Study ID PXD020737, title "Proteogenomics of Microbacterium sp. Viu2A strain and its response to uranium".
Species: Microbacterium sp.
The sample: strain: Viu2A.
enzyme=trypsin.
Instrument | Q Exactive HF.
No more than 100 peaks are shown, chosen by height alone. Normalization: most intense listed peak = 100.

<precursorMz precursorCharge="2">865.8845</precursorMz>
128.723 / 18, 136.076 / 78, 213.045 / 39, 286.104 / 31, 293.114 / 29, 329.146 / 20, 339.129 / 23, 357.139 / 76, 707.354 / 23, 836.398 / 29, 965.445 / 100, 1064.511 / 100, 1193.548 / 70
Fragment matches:
mz,ion
136.076,imm. Y
286.104,b3-H2O
293.114,internal-YE
357.139,b4-H2O
707.354,y7
836.398,y8
965.445,y9
1064.511,y10
1193.548,y11
Peptide candidates:
- ESSAYEVEEDGSTVTK | 90%
Molecular formula: C71H111N17O33
Monoisotopic mass: 1729.7530 Da
Precursor error: +0.8 ppm
Share of listed intensity explained: 84%
Bonds covered: 5 of 15
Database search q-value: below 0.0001
Precursor neutral mass: 1729.754 Da
Order not fixed by the main ion series: E1-Y5, D10-K16